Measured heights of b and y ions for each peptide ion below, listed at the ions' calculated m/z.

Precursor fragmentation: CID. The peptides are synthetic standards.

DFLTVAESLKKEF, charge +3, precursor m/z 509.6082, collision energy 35
166.09 0.03 y1
212.12 0.01 y3^2
263.10 0.20 b2
276.16 0.01 y4^2
295.13 0.01 y2
376.19 0.09 b3
376.22 0.09 y6^2
423.22 0.02 y3
440.74 0.04 y7^2
476.26 0.16 y8^2
477.23 0.07 b4
525.80 0.20 y9^2
551.32 0.01 y4
552.80 0.01 b10^2
576.30 0.89 b5
576.32 0.89 y10^2
616.85 0.01 b11^2
632.86 1.00 y11^2
647.34 0.01 b6
664.40 0.01 y5
681.37 0.03 b12^2
706.40 0.04 y12^2
751.43 0.01 y6
776.38 0.01 b7
863.41 0.01 b8
880.48 0.01 y7
951.51 0.01 y8
976.50 0.01 b9
1050.58 0.01 y9

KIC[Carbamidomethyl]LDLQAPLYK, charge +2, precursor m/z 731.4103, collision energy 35
242.19 0.04 b2
310.18 0.21 y2
360.21 0.01 y6^2
372.21 0.01 b6^2
402.22 0.05 b3
423.26 0.05 y3
436.24 0.01 b7^2
474.26 0.02 y8^2
515.30 0.10 b4
520.28 1.00 b9^2
520.31 1.00 y4
576.83 0.02 b10^2
591.35 0.45 y5
610.82 0.05 y10^2
630.33 0.36 b5
658.36 0.02 b11^2
667.36 0.11 y11^2
719.41 0.25 y6
743.41 0.10 b6
832.49 0.62 y7
871.47 0.23 b7
942.51 0.73 b8
947.52 0.54 y8
1039.56 0.03 b9
1060.60 0.44 y9
1152.64 0.42 b10
1220.63 0.85 y10
1315.71 0.25 b11
1333.72 0.40 y11

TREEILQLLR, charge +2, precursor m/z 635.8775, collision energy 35
258.16 0.14 b2
288.20 0.11 y2
315.17 0.02 b5^2
371.71 0.05 b6^2
378.26 0.01 y6^2
387.20 0.16 b3
401.29 0.16 y3
435.74 0.05 b7^2
492.28 0.06 b8^2
507.30 0.03 y8^2
516.24 0.48 b4
529.35 0.31 y4
585.35 0.25 y9^2
629.33 0.15 b5
642.43 0.47 y5
742.41 0.29 b6
755.51 0.90 y6
870.47 0.59 b7
884.56 0.58 y7
983.55 0.69 b8
1013.60 1.00 y8
1096.64 0.82 b9
1169.70 0.01 y9

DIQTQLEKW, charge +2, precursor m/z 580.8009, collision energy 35
205.10 0.38 y1
229.12 0.12 b2
288.16 0.01 y4^2
333.19 0.55 y2
352.19 0.01 y5^2
357.18 0.15 b3
402.72 0.01 y6^2
458.22 0.35 b4
462.23 0.24 y3
466.75 0.41 y7^2
478.76 0.09 b8^2
523.29 0.04 y8^2
575.32 0.02 y4
586.28 0.06 b5
699.37 0.36 b6
703.38 0.12 y5
804.43 0.47 y6
828.41 0.87 b7
932.48 0.31 y7
956.50 1.00 b8
1045.57 0.01 y8

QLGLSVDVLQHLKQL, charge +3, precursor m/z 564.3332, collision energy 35
242.15 0.13 b2
251.17 0.01 y4^2
260.16 0.09 y2
299.17 0.01 b3
319.70 0.03 y5^2
383.73 0.02 y6^2
388.26 0.08 y3
412.26 0.01 b4
440.27 0.07 y7^2
489.81 0.23 y8^2
499.29 0.02 b5
501.34 0.05 y4
547.32 0.47 y9^2
595.83 0.01 b11^2
596.86 0.24 y10^2
638.40 0.07 y5
640.37 1.00 y11^2
652.37 0.09 b12^2
696.91 0.10 y12^2
713.38 0.01 b7
716.42 0.08 b13^2
725.42 0.65 y13^2
766.46 0.03 y6
780.45 0.07 b14^2
781.97 0.03 y14^2
812.45 0.01 b8
879.54 0.02 y7
925.54 0.01 b9
978.61 0.01 y8
1053.59 0.01 b10
1093.64 0.01 y9
1190.65 0.01 b11
1192.70 0.01 y10
1303.74 0.01 b12

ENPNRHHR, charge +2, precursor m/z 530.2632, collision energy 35
175.12 0.28 y1
244.09 0.29 b2
303.17 0.02 y4^2
306.15 0.01 b5^2
312.18 0.08 y2
341.15 0.10 b3
360.19 0.11 y5^2
374.68 0.03 b6^2
408.72 0.26 y6^2
443.21 0.12 b7^2
449.24 0.14 y3
455.19 0.29 b4
465.74 1.00 y7^2
605.34 0.03 y4
611.29 0.06 b5
719.38 0.01 y5
748.35 0.06 b6
816.43 0.44 y6
885.41 0.29 b7
930.48 0.10 y7

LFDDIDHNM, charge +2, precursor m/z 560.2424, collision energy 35
261.16 0.26 b2
264.10 0.02 y2
315.14 0.01 y5^2
376.19 0.12 b3
401.16 0.06 y3
430.17 0.01 y7^2
485.72 0.21 b8^2
491.21 0.11 b4
503.70 0.08 y8^2
516.19 0.25 y4
604.30 0.09 b5
629.27 0.10 y5
719.32 0.04 b6
744.30 0.16 y6
856.38 0.04 b7
859.33 1.00 y7
970.43 0.07 b8
1006.39 0.08 y8